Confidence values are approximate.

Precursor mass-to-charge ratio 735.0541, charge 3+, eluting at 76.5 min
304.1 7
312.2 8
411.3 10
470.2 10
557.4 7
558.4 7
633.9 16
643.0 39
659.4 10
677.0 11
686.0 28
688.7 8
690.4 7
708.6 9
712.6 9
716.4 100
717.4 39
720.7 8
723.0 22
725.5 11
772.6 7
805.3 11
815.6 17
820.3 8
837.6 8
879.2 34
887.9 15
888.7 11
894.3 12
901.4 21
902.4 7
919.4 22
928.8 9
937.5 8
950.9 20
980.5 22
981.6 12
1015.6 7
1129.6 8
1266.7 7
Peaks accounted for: y2 304.1, y5 659.4, y6 716.4, y7 815.6, y12(2+) 643.0, y16(2+) 887.9, y17(2+) 937.5, b7 820.3, b8 919.4, b10 1129.6, b16(2+) 837.6, b17(2+) 894.3, b18(2+) 950.9, y12-H2O 1266.7, y12-H2O(2+) 633.9, y16-H2O(2+) 879.2, b3-H2O 312.2, b4-H2O 411.3, b8-H2O 901.4, b13-H2O(2+) 686.0, y6 iso1 717.4, b8-H2O iso1 902.4
Match: ESIVFEDVPIGTTVGELIER, probability 90%
Modifications: none | Elemental formula: C98H159N23O34 | Calculated mass: 2202.1420 Da | Precursor error: -0.7 ppm | Matched intensity: 70% | Protein's organism: Clostridioides difficile

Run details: Taxon: Clostridioides difficile 050-P50-2011. Sample conditions: material: cells (cytoplasmic proteome); genotype: wild type; treatment: high iron; dose: 15 µM iron; time: exponential growth phase; medium: Clostridium difficile minimal medium (CDMM). Digestion enzyme: trypsin. Data were collected with CID fragmentation on LTQ Orbitrap Elite. Fragment tolerance: 0.5 m/z.